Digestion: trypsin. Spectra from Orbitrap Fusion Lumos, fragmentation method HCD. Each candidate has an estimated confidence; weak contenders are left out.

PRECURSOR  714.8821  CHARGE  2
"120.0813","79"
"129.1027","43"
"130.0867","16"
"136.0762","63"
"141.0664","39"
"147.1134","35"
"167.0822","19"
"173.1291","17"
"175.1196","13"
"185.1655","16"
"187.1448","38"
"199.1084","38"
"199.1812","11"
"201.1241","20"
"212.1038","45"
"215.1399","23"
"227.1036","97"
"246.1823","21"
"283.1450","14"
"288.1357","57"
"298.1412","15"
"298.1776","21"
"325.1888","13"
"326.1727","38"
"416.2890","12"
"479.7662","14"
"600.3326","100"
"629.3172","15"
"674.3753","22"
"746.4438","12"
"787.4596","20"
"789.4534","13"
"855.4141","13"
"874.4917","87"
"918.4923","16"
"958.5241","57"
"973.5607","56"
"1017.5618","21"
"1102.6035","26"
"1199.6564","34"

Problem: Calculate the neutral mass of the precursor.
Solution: Applying (m/z − 1.00728) × 2 yields 1427.750 Da.

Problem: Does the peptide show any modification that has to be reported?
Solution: No reportable modification.

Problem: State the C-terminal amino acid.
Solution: Lysine, i.e. K.

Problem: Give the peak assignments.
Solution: y(1) 147.1134 | y(2) 246.1823 | y(4) 416.2890 | y(6) 674.3753 | y(7) 787.4596 | y(8) 874.4917 | y(9) 973.5607 | y(10) 1102.6035 | y(11) 1199.6564 | y(11)^2 600.3326 | y(1)-H2O 129.1027 | y(1)-NH3 130.0867 | b(2)-H2O 141.0664 | b(3)-H2O 212.1038 | internal APE 298.1412 | internal PEV 326.1727

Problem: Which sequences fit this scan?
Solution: GTAPEVSLEEAVVK
Match probability: 0.99